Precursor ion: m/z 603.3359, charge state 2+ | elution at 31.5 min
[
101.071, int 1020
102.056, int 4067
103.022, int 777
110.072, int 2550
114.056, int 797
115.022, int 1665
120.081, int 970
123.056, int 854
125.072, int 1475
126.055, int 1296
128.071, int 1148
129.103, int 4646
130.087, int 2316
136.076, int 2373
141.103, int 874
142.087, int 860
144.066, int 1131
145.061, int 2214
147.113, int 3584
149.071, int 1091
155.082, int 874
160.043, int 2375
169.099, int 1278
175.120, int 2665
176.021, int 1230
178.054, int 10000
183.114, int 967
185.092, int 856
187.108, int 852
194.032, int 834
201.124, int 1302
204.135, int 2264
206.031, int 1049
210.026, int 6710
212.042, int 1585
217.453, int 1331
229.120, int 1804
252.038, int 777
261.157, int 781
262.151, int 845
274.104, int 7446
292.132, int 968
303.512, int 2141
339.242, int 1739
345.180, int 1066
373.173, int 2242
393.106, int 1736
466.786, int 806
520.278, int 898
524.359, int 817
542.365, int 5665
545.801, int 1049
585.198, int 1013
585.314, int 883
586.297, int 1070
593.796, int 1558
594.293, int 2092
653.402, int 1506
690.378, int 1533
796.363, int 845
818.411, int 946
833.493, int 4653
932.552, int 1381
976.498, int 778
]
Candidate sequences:
* SGEVYQPLKGK [secure]
Formula: C54H88N14O17
Precursor error: +10.0 ppm
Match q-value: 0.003
Residues whose order the peaks leave open: S1-G2, Y5-Q6, P7-K9
Fragment ions: immonium Q (101.071) | immonium E (102.056) | y1-18 (129.103) | y1-17 (130.087) | immonium Y (136.076) | b2 (145.061) | y1 (147.113) | y2-17 (187.108) | y2 (204.135) | b3 (274.104) | int. PLK (339.242) | a4 (345.180) | b4 (373.173) | y8(2+) (466.786) | y5 (542.365) | y6-17 (653.402) | y7 (833.493) | y8 (932.552)

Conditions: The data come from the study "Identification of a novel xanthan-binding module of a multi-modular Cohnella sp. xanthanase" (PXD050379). Organism: Cohnella sp. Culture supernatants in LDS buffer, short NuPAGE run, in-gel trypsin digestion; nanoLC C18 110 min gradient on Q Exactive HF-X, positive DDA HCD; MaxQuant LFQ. Recorded for this sample: strain: 56 VKM B-36720; genome: JAZDQE000000000; material: culture supernatant (secretome); extract: in-gel tryptic digest. enzyme=trypsin. Fragmentation was carried out by HCD.